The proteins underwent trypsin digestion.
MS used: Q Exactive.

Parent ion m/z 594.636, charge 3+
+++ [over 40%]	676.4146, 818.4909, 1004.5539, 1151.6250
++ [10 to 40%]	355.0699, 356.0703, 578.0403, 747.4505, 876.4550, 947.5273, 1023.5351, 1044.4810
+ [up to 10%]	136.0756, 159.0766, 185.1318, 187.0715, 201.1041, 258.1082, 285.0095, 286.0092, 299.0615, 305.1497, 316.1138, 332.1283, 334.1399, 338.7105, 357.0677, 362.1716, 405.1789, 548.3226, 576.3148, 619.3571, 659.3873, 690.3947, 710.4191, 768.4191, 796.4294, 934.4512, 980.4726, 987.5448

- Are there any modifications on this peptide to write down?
  No, there is none to report.

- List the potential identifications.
  * DAEMAIFGEAAPYLRK - 0.99

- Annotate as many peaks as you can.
  676.4146 y5+; 338.7105 y5++; 747.4505 y6+ +A; 818.4909 y7+ +A; 947.5273 y8+ +E; 1004.5539 y9+ +G; 1151.6250 y10+ +F; 576.3148 y10++; 187.0715 b2+ +DA; 316.1138 b3+ +E; 659.3873 y5-NH3+; 159.0766 a2+; 258.1082 internal GEA; 332.1283 internal AEM; 334.1399 internal FGE; 405.1789 internal FGEA; 136.0756 immonium Y

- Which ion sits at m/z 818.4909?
  Assignment for m/z 818.4909: y7+, i.e. the last 7 residues (AAPYLRK), charge 1+.

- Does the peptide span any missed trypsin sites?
  Cleavage did not occur after R15; the total is 1.